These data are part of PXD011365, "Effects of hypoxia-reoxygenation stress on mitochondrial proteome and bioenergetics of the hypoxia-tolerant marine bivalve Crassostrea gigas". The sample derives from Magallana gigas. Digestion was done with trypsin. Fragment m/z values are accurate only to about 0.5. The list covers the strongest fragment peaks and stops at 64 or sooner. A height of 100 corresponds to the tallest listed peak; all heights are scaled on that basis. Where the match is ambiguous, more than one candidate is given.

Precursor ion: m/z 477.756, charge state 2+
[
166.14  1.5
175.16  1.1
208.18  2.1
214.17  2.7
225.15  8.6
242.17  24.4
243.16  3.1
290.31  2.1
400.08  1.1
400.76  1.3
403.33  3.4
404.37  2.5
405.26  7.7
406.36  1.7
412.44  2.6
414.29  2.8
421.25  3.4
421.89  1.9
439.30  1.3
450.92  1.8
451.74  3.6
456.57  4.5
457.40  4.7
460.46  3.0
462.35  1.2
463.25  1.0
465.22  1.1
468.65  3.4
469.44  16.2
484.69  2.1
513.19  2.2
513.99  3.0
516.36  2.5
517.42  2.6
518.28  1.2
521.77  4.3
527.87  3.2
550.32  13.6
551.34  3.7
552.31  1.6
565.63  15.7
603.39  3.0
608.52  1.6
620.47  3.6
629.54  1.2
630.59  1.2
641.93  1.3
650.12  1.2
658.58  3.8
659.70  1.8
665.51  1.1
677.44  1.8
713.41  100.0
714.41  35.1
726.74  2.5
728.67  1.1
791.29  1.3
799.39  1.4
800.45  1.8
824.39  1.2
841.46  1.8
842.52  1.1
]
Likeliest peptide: IQYFLDR - 99%
Formula: C45H67N11O12 | Matched intensity: 61% | Cleavages seen: 5 of 6 | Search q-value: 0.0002 | Precursor neutral mass: 953.497 Da | Order taken from the database: D6-R7
Ion assignments: 214.17 -> a2; 225.15 -> b2-NH3; 242.17 -> b2; 290.31 -> y2; 403.33 -> y3; 405.26 -> b3; 406.36 -> b3 isotope; 421.25 -> y6++; 550.32 -> y4; 551.34 -> y4 isotope; 713.41 -> y5; 714.41 -> y5 isotope